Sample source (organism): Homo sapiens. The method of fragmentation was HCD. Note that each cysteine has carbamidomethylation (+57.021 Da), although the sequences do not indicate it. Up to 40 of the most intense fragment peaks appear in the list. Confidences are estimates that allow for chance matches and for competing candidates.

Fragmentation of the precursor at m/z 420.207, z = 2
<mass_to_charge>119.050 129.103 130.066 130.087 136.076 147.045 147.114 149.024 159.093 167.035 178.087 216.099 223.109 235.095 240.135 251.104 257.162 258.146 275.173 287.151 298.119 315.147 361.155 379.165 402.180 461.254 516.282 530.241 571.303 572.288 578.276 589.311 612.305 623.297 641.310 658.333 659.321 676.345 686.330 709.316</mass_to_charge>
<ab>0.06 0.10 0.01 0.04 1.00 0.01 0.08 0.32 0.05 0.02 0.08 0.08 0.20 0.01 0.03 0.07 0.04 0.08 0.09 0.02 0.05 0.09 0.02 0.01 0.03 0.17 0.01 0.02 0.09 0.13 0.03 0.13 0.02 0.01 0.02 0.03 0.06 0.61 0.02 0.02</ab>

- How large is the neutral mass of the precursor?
  By the relation M = (m/z − 1.00728) × 2, M is 838.399 Da.

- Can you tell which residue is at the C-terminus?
  Lysine (K).

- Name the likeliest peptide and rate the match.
  YSQWQK
Confidence: high
Other contenders: none found

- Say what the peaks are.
  147.11 [y1]; 275.17 [y2]; 461.25 [y3]; 589.31 [y4]; 676.35 [y5]; 251.10 [b2]; 379.17 [b3]; 129.10 [y1-H2O]; 130.09 [y1-NH3]; 257.16 [y2-H2O]; 258.15 [y2-NH3]; 571.30 [y4-H2O]; 572.29 [y4-NH3]; 658.33 [y5-H2O]; 659.32 [y5-NH3]; 361.16 [b3-H2O]; 223.11 [a2]; 216.10 [int(SQ)]; 287.15 [int(QW-CO)]; 315.15 [int(QW)]; 402.18 [int(SQW)]; 530.24 [int(SQWQ)]; 136.08 [Y immonium]; 159.09 [W immonium]

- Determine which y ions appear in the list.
  y1, y2, y3, y4 and y5.

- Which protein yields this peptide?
  V-type proton ATPase subunit C 2 (ATP6V1C2, Q8NEY4), residues 193 to 198; number of other genes with the same peptide: 1.

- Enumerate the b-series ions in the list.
  b2 and b3.